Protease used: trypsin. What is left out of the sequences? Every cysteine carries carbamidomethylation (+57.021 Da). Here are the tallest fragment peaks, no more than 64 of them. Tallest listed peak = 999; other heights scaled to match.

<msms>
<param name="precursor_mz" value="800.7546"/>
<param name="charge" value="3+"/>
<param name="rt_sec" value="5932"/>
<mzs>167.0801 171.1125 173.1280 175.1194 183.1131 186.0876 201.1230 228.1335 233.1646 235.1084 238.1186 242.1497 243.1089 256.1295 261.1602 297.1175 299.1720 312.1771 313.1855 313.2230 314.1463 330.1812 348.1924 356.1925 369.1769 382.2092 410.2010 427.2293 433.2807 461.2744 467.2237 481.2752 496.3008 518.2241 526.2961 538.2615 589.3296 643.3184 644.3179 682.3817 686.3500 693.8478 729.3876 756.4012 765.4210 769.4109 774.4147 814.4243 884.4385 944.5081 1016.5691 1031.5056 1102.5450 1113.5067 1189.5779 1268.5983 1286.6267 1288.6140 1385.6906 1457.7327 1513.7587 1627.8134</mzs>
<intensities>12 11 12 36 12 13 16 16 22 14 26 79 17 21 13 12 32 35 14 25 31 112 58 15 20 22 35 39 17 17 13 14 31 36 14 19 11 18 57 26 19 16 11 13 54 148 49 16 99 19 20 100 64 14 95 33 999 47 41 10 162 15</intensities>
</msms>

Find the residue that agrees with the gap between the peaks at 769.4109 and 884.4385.
For a gap of 115.0276, the match is aspartate (D), with residue mass 115.0269.

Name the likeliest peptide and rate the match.
1. LSFLQNAIGAVPSAFDSWLAHR - 99%

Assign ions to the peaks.
171.1125 (internal IG), 173.1280 (a2), 175.1194 (y1), 183.1131 (b2-H2O), 186.0876 (internal NA), 201.1230 (b2), 228.1335 (internal GAV), 233.1646 (internal FL-CO), 235.1084 (internal SF), 238.1186 (internal PSA-H2O), 242.1497 (internal LQ), 243.1089 (internal QN), 256.1295 (internal PSA), 261.1602 (internal FL), 299.1720 (internal NAI), 312.1771 (y2), 313.1855 (internal AIGA), 314.1463 (internal QNA), 330.1812 (b3-H2O), 348.1924 (b3), 356.1925 (internal LQN), 427.2293 (internal LQNA), 433.2807 (a4), 461.2744 (b4), 496.3008 (y4), 518.2241 (internal PSAFD), 589.3296 (b5), 682.3817 (y5), 686.3500 (b6-NH3), 756.4012 (b7-H2O), 769.4109 (y6), 774.4147 (b7), 884.4385 (y7), 944.5081 (b9), 1031.5056 (y8), 1102.5450 (y9), 1189.5779 (y10), 1286.6267 (y11), 1385.6906 (y12), 1513.7587 (y14)

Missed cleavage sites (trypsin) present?
There are none.

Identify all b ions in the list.
b2, b3, b4, b5, b7 and b9.